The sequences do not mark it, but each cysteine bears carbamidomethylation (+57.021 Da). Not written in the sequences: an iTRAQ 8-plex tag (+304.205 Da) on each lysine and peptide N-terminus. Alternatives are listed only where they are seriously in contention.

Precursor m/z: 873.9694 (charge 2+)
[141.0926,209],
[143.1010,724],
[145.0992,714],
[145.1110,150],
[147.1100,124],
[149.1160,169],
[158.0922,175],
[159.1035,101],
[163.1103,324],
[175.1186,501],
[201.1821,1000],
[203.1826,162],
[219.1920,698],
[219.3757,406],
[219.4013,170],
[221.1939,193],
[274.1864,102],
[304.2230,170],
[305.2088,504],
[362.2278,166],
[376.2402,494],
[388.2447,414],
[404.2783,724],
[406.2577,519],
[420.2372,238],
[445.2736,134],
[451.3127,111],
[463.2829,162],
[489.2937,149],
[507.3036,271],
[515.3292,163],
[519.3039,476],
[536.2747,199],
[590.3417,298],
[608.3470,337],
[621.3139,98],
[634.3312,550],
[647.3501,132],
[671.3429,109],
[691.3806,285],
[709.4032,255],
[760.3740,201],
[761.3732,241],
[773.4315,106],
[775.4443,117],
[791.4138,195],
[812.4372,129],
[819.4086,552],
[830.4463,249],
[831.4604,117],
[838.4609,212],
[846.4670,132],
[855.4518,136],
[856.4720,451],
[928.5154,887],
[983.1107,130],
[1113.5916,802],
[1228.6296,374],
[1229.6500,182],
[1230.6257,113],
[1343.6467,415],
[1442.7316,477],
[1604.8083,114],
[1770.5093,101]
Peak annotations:
928.5154 → y8
1113.5916 → y10
404.2783 → b1
819.4086 → b5
634.3312 → b3
305.2088 → cleaved tag
175.1186 → y1
519.3039 → b2
1343.6467 → y12
1228.6296 → y11
791.4138 → a5
158.0922 → y1-NH3
515.3292 → y4
831.4604 → y7
274.1864 → y2
Candidates, best first:
1. VDN(deam)GQPTTNIQVR, confident
Calculated mass: 1745.9215 Da | Error: +1.6 ppm | Intensity explained: 34% | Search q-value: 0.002 | Neutral mass: 1745.924 Da

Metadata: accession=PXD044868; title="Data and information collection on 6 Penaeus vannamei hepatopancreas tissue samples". Sample: Penaeus vannamei. Conditions of this sample: material: hepatopancreas; treatment: white spot syndrome virus infection; time: 12 h post infection. Digest: trypsin. Measurements were performed with Q Exactive HF as the instrument.